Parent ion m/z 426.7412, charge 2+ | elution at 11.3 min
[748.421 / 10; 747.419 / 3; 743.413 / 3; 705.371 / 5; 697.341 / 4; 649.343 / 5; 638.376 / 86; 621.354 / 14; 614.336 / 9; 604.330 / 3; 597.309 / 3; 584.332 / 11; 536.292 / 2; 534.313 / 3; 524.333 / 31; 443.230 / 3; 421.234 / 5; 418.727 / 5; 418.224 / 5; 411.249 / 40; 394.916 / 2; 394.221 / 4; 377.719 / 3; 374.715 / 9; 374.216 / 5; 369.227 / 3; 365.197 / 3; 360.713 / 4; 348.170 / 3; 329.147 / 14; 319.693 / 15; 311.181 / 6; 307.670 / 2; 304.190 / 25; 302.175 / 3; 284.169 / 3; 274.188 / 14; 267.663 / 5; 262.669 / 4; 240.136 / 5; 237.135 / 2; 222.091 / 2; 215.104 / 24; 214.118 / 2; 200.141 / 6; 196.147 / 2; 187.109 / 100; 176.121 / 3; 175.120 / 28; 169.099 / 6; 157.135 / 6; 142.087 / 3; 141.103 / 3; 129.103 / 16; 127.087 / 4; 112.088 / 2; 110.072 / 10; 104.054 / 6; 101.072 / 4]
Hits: {"DVNLHVR": "99%"}
Calculated mass: 851.4613 Da; Precursor error: +7.6 ppm; Matched intensity: 69%; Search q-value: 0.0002
Interpreted peaks:
110.072,imm H
112.088,imm R-NH3
175.120,y1
176.121,y1 M+1
187.109,a2
214.118,VN internal
215.104,b2
237.135,HV internal
262.669,y4++
274.188,y2
311.181,y5-NH3++
319.693,y5++
329.147,b3
360.713,y6-NH3++
365.197,NLH internal
369.227,y6++
394.221,y3-NH3
411.249,y3
418.224,precursor-NH3++
418.727,precursor-NH3++ M+1
524.333,y4
621.354,y5-NH3
638.376,y5

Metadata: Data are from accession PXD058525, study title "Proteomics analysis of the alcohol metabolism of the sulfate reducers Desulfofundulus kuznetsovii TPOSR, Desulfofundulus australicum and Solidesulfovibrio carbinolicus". Sample details: material: cells; genotype: wild type; treatment: electron donor: ethanol; dose: 20 mM; medium: sulfate basal medium with cobalt and vitamin B12; time: mid-exponential phase. Digestion was done with trypsin. Fragmentation: HCD; instrument: Orbitrap Exploris 480.